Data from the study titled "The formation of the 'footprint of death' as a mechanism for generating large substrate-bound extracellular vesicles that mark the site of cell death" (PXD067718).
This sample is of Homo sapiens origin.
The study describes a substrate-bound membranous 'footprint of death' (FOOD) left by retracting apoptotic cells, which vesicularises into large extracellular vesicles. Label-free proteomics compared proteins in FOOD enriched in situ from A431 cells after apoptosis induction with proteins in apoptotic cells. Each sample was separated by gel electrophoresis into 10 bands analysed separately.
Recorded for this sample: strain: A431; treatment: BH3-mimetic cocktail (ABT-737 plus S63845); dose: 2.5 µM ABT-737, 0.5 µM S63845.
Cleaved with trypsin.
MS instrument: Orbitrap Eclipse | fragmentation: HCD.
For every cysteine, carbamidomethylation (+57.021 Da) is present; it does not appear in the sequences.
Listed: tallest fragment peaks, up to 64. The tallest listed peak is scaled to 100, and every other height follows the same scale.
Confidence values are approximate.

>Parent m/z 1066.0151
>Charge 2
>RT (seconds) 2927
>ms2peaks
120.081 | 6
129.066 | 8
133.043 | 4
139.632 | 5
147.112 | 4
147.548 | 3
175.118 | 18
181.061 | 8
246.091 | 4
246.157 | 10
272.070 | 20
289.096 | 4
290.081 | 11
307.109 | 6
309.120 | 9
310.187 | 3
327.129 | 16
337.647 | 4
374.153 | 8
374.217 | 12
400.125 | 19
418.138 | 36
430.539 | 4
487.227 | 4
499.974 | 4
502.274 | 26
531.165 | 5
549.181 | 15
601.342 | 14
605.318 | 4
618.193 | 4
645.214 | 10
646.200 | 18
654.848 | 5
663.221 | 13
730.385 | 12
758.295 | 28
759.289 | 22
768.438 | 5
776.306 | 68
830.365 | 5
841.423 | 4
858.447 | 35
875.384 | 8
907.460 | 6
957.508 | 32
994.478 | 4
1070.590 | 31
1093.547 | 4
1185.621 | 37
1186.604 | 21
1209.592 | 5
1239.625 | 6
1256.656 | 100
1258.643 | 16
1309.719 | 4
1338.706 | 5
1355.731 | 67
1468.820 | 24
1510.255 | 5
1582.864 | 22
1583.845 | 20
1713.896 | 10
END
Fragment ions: y1 (175.118) | y2 (246.157) | y3 (374.217) | y4 (502.274) | y5 (601.342) | y6 (730.385) | y7 (858.447) | y8 (957.508) | y9 (1070.590) | y10 (1185.621) | y11 (1256.656) | y12 (1355.731) | y13 (1468.820) | y14 (1582.864) | y15 (1713.896) | b2 (290.081) | b3 (418.138) | b4 (549.181) | b5 (663.221) | b6 (776.306) | b7 (875.384) | y7-NH3 (841.423) | y11-NH3 (1239.625) | y12-NH3 (1338.706) | b2-H2O (272.070) | b3-H2O (400.125) | b4-H2O (531.165) | b5-H2O (645.214) | b5-NH3 (646.200) | b6-H2O (758.295) | b6-NH3 (759.289) | int. MN (246.091) | int. CQ (289.096) | int. QMN (374.153) | imm(C(cam)) (133.043)
Peptide: (ac)-SCQMNLVADLVQEVQQAR (confidence 0.85)
Calculated mass: 2130.0198 Da
Precursor mass error: -1.9 ppm
From protein: FAS-associated death domain protein (FADD, Q13158)
Residues: 167-184
Protein's organism: Homo sapiens
Observed mass: 2130.016 Da
Order not fixed by the main ion series: S1-C2